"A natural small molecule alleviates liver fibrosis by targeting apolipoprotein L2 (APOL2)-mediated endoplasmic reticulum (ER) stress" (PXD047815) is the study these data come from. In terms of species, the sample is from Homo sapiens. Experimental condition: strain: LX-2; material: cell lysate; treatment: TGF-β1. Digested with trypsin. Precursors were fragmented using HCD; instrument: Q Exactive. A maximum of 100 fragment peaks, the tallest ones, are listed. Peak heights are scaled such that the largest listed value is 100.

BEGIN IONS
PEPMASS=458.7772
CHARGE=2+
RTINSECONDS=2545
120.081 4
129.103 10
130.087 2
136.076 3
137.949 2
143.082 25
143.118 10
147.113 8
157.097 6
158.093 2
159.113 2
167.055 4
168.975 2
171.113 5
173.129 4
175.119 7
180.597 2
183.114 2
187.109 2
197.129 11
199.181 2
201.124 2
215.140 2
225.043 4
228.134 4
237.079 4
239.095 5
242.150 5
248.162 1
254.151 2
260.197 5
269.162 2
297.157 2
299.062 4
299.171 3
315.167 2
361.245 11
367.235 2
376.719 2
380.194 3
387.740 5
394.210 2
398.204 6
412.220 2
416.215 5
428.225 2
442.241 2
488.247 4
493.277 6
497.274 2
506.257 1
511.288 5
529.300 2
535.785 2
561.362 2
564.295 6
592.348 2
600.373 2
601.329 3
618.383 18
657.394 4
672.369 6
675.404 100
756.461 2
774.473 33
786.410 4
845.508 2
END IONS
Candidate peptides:
#1 AAVGGTVTIK - very high
Modified residues: none; Calculated mass: 915.5389 Da; Precursor mass error: +1.0 ppm; Measured neutral mass: 915.540 Da; Residues whose order the peaks leave open: T6-V7
Interpreted peaks:
675.404: y(7)
774.473: y(8)
143.082: b(2)
618.383: y(6)
361.245: y(3)
197.129: internal TI-H2O
129.103: y(1)-H2O
143.118: internal AV-CO
147.113: y(1)
157.097: internal VG
260.197: y(2)
387.740: y(8)²⁺
242.150: b(3)
171.113: internal AV
657.394: y(7)-H2O
228.134: internal AVG
173.129: internal TV-CO
299.171: b(4)
130.087: y(1)-NH3
845.508: y(9)
315.167: internal VGGT
201.124: internal TV
561.362: y(5)
183.114: internal TV-H2O
215.140: internal TI
600.373: y(6)-H2O
756.461: y(8)-H2O